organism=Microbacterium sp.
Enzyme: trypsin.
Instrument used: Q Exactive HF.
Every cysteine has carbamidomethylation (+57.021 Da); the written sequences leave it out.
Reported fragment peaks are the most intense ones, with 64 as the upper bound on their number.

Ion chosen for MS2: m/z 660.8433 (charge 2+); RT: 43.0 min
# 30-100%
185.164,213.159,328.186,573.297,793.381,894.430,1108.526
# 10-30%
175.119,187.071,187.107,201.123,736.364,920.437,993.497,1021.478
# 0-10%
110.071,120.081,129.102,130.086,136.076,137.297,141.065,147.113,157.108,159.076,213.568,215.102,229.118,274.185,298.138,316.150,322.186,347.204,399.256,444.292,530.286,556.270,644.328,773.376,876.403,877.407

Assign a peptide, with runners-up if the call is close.
VIDVTGYPETAR, probability 0.99

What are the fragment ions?
175.12 y1 | 347.20 y3 | 573.30 y5 | 736.36 y6 | 793.38 y7 | 894.43 y8 | 993.50 y9 | 1108.53 y10 | 213.16 b2 | 328.19 b3 | 157.11 y1-H2O | 556.27 y5-NH3 | 877.41 y8-NH3 | 185.16 a2 | 141.07 int. TG-H2O | 159.08 int. TG | 187.11 int. DV-CO | 201.12 int. VT | 215.10 int. DV | 229.12 int. ID | 298.14 int. DVT-H2O | 316.15 int. DVT | 136.08 immonium Y

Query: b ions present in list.
b2 and b3.

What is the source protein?
CDP-glycerol glycerophosphotransferase family protein (NMQ05_11565, A0ACD4B2H8, Microbacterium maritypicum), residues 357 to 368; the same sequence is also encoded elsewhere (other genes: 3).

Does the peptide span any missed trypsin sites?
No site was missed.